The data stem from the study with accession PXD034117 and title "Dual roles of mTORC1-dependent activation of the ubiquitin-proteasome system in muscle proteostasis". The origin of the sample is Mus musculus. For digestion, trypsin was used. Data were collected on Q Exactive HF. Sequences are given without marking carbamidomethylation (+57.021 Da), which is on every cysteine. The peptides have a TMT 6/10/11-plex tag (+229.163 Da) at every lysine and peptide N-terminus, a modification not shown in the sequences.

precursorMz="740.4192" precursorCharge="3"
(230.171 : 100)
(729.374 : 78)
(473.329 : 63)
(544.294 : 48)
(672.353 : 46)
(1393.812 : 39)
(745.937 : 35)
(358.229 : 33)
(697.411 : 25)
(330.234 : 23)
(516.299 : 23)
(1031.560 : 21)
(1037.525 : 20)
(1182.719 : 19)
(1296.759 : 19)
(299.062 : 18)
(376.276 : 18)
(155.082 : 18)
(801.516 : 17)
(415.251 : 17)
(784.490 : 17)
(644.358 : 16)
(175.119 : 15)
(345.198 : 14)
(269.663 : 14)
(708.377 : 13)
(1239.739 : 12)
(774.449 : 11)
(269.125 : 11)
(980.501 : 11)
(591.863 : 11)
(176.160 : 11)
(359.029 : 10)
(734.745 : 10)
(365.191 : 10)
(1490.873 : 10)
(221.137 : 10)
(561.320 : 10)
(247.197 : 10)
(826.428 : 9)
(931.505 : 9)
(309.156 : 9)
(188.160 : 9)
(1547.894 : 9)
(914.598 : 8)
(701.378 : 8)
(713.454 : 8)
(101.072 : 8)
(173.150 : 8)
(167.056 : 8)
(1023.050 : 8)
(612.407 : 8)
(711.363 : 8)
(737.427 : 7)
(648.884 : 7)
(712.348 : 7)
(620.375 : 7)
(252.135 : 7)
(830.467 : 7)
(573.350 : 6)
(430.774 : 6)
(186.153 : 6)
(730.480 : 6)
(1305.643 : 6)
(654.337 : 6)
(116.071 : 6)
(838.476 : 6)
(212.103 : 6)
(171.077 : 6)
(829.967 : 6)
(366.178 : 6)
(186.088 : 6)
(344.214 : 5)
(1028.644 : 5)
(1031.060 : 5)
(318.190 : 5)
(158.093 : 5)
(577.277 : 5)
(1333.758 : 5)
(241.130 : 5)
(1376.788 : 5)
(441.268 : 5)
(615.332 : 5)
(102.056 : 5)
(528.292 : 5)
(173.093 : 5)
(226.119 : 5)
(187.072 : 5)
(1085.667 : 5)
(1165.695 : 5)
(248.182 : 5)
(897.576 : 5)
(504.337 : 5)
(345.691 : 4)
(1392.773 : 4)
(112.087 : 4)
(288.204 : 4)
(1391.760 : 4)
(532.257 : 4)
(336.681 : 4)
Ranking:
- QGEQGPPGGPGNIATRPK (near certain, 99%)
Modified residues: only the fixed ones
Calculated mass: 2218.2224 Da
Matched intensity: 76%
Bonds covered: 16 of 17
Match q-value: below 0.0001
From protein: Muscular LMNA-interacting protein (Mlip, Q5FW52)
Location: 139-156
Taxon: Mus musculus
Matched peaks:
cleaved tag 230.171
b5 729.374
y2 473.329
b3 544.294
b4 672.353
y12 1393.812
y13++ 745.937
b1 358.229
y12++ 697.411
a1 330.234
a3 516.299
b9 1037.525
y9 1182.719
y11 1296.759
y1 376.276
internal-GP 155.082
y5 801.516
b2 415.251
y5-NH3 784.490
a4 644.358
y10 1239.739
y14++ 774.449
internal-PGN 269.125
b8 980.501
y9++ 591.863
p-NH3+++ 734.745
y13 1490.873
b6 826.428
y17++ 931.505
internal-GPPG 309.156
y14 1547.894
y6 914.598
a5 701.378
y4-NH3 713.454
imm(Q) 101.072
y3-NH3 612.407
b5-H2O 711.363
y13-NH3++ 737.427
y11++ 648.884
b5-NH3 712.348
y10++ 620.375
internal-GPP 252.135
y15-NH3++ M+1 830.467
y4 730.480
b12 1305.643
b4-H2O 654.337
y15++ 838.476
internal-PGG 212.103
y15-NH3++ 829.967
internal-PGGPG 366.178
internal-QG 186.088
y7 1028.644
internal-QG-CO 158.093
y12-NH3 1376.788
imm(E) 102.056
internal-AT 173.093
internal-GE 187.072
y8 1085.667
y9-NH3 1165.695
y6-NH3 897.576
imm(R-NH3) 112.087